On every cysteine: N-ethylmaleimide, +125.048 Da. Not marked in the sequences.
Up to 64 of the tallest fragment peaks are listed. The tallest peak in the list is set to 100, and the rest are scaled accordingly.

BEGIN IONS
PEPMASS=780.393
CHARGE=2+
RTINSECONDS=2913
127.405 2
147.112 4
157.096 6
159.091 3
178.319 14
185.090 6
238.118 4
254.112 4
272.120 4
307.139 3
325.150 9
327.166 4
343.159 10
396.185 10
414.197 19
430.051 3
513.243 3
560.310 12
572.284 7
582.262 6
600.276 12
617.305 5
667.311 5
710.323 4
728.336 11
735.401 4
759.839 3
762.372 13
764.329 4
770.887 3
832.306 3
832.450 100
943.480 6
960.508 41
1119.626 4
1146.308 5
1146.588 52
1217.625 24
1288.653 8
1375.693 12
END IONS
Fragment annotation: 735.40 y7, 832.45 y8 +P, 960.51 y9 +Q, 1146.59 y10 +W, 1217.63 y11 +A, 1288.65 y12 +A, 1375.69 y13 +S, 185.09 b2 +SP, 272.12 b3 +S, 343.16 b4 +A, 414.20 b5 +A, 600.28 b6 +W, 728.34 b7 +Q, 943.48 y9-NH3, 254.11 b3-H2O, 325.15 b4-H2O, 396.19 b5-H2O, 582.26 b6-H2O, 710.32 b7-H2O, 157.10 a2, 572.28 a6, 327.17 internal-QPT, 513.24 internal-WQPT, 159.09 imm W
Sequence: SPSAAWQPTTLSSAR
Probability correct: 0.99
Lower-ranked matches: none found
Modified residues: none | Molecular formula: C67H106N20O23 | Calculated mass: 1558.7740 Da | Share of listed intensity explained: 81% | Cleavages seen: 7 of 14 | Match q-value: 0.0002 | Stretches of unproven order: S1-P2, T9-R15

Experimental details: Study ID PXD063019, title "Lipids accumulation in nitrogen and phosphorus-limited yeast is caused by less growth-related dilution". Organisms in this study: Yarrowia lipolytica and Rhodotorula toruloides. Cleavage enzyme: trypsin. The experiment used HCD for fragmentation.